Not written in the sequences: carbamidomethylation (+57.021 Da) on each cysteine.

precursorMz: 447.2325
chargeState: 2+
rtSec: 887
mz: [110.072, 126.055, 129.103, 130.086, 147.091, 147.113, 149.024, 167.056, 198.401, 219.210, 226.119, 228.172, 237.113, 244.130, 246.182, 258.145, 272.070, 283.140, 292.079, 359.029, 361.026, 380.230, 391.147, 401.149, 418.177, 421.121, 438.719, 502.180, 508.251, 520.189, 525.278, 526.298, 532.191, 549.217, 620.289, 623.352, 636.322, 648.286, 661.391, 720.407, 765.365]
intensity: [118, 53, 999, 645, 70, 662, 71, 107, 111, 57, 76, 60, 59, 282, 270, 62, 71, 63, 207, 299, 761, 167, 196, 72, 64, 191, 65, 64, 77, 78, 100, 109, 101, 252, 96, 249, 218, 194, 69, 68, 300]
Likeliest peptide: KECMVVK
Estimated confidence: 0.99
Other candidates: -
Mods: only the fixed ones; Calculated mass: 892.4510 Da; Precursor mass error: -0.7 ppm; Matched intensity: 58%; Backbone bonds with an ion: 6 of 6; Protein: Prolactin-inducible protein (PIP, P12273); Location: 63-69; Species: Homo sapiens; Cleavage: one end was not made by the enzyme
Fragment annotation: y1-18 (129.103); y1 (147.113); y1-17 (130.086); y6 (765.365); y2 (246.182); b4 (549.217); y5 (636.322); internal CMV (391.147); b5 (648.286); internal ECM (421.121); b4-17 (532.191); a5 (620.289); internal ECMV (520.189); b3-17 (401.149); parent-17^2 (438.719); b3 (418.177); b2 (258.145); y2-18 (228.172)

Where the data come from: The origin of the sample is Homo sapiens. Sample conditions: material: sputum. The peptides result from digestion with trypsin. The measurements were made on Q Exactive HF.